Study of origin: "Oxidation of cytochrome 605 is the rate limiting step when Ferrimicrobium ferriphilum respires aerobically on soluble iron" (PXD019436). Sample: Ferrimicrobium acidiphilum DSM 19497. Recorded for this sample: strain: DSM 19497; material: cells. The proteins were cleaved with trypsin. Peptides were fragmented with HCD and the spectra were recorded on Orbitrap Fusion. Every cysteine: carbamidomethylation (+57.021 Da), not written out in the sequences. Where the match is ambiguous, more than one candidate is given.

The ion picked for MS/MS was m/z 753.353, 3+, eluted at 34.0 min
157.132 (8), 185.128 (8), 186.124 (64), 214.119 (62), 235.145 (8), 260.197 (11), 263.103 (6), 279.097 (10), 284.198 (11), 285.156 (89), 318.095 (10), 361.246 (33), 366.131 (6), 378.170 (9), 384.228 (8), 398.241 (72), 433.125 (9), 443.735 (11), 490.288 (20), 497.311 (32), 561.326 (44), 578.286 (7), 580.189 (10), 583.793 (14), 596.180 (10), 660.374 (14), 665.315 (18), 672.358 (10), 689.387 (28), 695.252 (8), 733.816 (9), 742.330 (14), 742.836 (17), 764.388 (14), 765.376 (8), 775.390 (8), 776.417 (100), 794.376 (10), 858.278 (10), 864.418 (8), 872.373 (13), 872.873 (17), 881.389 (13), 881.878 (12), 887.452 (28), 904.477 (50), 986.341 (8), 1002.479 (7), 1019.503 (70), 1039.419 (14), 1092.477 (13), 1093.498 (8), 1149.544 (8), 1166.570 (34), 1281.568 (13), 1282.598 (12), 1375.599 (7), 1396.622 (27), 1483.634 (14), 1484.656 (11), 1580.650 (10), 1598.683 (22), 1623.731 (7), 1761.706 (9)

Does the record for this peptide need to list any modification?
Yes, modified as follows: deamidation on N9.

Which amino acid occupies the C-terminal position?
K, that is, lysine.

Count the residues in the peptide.
It has 20 residues.

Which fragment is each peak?
- internal AI-CO, 157.132
- internal AI, 185.128
- a(2), 186.124
- b(2), 214.119
- y(2), 260.197
- internal DF, 263.103
- internal YD, 279.097
- internal VAI, 284.198
- b(3), 285.156
- internal DSN[Deamidated], 318.095
- y(3), 361.246
- internal YDS, 366.131
- internal VYD, 378.170
- b(4), 398.241
- internal DSN[Deamidated]D, 433.125
- y(8)-H2O²⁺, 443.735
- y(4), 490.288
- b(5), 497.311
- y(5), 561.326
- y(10)²⁺, 583.793
- b(6), 660.374
- y(6)-NH3, 672.358
- y(6), 689.387
- y(13)-NH3²⁺, 733.816
- y(13)²⁺, 742.330
- y(13)²⁺ iso1, 742.836
- y(7), 776.417
- y(15)-H2O²⁺, 872.373
- y(15)-NH3²⁺, 872.873
- y(8)-NH3, 887.452
- y(8), 904.477
- y(9)-NH3, 1002.479
- y(9), 1019.503
- b(10), 1092.477
- y(10)-NH3, 1149.544
- y(10), 1166.570
- y(12), 1396.622
- y(14), 1598.683

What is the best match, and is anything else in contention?
NVAIVYDSN[Deamidated]DFDQSQAETLK
ID confidence: fairly high, 90%

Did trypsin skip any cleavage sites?
Missed sites: 0.

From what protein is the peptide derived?
Leucine-specific-binding protein (livK, A0A0D8FQH3), residues 187 to 206.

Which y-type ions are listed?
y2, y3, y4, y5, y6, y7, y8, y9, y10, y12, y13 and y14.

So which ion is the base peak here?
At m/z 776.417 the ion is y(7), which denotes the last 7 residues (SQAETLK), charge 1+.